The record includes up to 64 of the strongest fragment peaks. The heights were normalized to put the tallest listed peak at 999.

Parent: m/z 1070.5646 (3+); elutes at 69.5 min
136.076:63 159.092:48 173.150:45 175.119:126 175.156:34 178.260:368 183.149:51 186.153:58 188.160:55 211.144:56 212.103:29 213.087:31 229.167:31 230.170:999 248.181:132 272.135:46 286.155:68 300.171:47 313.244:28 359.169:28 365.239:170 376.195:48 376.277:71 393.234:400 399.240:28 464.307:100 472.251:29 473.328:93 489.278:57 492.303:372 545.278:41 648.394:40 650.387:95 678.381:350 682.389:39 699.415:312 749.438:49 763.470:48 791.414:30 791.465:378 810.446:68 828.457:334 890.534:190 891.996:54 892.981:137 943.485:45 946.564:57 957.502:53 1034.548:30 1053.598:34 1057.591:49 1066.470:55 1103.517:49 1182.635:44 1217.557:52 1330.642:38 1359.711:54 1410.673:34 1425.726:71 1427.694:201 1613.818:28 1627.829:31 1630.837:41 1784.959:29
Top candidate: (+229.16)-YVWLVYEQDK(+229.16)PLNC(+57.02)DEPILSNR
Confidence: 0.99
Chemical formula: C140[13C]8H227N33[15N]2O42S
Precursor mass error: +2.7 ppm
Bonds covered: 18 of 21
From protein: Phosphatidylethanolamine-binding protein 1 (Pebp1, A0A8C2MPJ6)
Measured neutral mass: 3208.672 Da
Order not fixed by the main ion series: Q8-D9, P17-I18, S20-N21
What each peak is: 136.076 (Y immonium) | 159.092 (W immonium) | 175.119 (y1) | 183.149 (int PL-28) | 211.144 (int PL) | 230.170 (whole tag) | 272.135 (y2-17) | 286.155 (int VW) | 300.171 (int WL) | 359.169 (y3-17) | 365.239 (a1) | 376.195 (y3) | 393.234 (b1) | 399.240 (int VWL) | 464.307 (a2) | 472.251 (y8^2) | 489.278 (y4) | 492.303 (b2) | 650.387 (a3) | 678.381 (b3) | 682.389 (y6-17) | 699.415 (y6) | 763.470 (a4) | 791.465 (b4) | 810.446 (y7-18) | 828.457 (y7) | 890.534 (b5) | 891.996 (b10^2) | 892.981 (y13^2) | 943.485 (y8) | 1053.598 (b6) | 1103.517 (y9) | 1182.635 (b7) | 1217.557 (y10) | 1330.642 (y11) | 1410.673 (y12-17) | 1425.726 (b9) | 1427.694 (y12) | 1784.959 (y13)

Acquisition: The sample under study is from Cricetulus griseus. RIPA lysis, DTT/iodoacetamide, SP3 cleanup, on-bead trypsin digestion, TMT10plex labelling, pooling, basic reversed-phase fractionation into 24 fractions; nanoLC C18 90 min gradient, Orbitrap Fusion Lumos, data-dependent top-15 HCD MS2. Digestion of the proteins employed trypsin. Instrument = Orbitrap Fusion Lumos; fragmentation = HCD.